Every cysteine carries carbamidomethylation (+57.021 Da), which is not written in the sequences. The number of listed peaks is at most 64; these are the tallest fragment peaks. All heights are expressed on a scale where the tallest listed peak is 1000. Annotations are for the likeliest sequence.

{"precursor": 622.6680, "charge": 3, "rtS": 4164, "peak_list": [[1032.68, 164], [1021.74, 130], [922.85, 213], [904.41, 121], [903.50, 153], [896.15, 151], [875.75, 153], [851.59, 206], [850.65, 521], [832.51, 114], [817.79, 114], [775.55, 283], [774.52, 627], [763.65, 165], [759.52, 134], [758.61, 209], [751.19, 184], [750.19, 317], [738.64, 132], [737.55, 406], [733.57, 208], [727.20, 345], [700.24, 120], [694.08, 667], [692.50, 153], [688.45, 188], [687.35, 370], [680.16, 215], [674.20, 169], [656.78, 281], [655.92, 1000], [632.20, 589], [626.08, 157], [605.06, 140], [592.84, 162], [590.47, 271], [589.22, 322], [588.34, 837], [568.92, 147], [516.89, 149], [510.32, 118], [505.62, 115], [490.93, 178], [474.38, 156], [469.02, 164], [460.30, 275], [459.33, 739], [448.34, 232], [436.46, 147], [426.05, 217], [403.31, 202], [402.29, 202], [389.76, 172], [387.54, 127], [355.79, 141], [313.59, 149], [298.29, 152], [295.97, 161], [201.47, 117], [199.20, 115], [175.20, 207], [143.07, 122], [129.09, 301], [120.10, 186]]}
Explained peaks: y1 = 175.20; y4 = 402.29; y5 = 459.33; y6 = 588.34; y7 = 687.35; y8 = 774.52; y9 = 903.50; b5 = 436.46; b7++ = 295.97; b8 = 737.55; b9 = 850.65; b9++ = 426.05; immonium F = 120.10; y5 isotope = 460.30; y6 isotope = 589.22; y7 isotope = 688.45; b8 isotope = 738.64; y8 isotope = 775.55; b9 isotope = 851.59
Sequence: AVHAGPGFLLESVEGGAVR [99%]
PTMs: none | Formula: C83H132N24O25 | Monoisotopic mass: 1864.9795 Da | Error: +1.4 ppm | Explained intensity: 39% | Backbone bonds with an ion: 11 of 18 | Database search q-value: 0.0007 | From protein: Anthranilate synthase component 1 (trpE, B7KUV6)

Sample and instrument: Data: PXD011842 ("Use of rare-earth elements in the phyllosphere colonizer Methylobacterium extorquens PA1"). The origin of the sample is Methylorubrum extorquens PA1. Recorded for this sample: strain: PA1; material: bacterial cells. Proteins were subjected to digestion with trypsin. Fragmentation: HCD; instrument: Orbitrap Fusion. The fragment scans are low resolution (about ±0.5 m/z).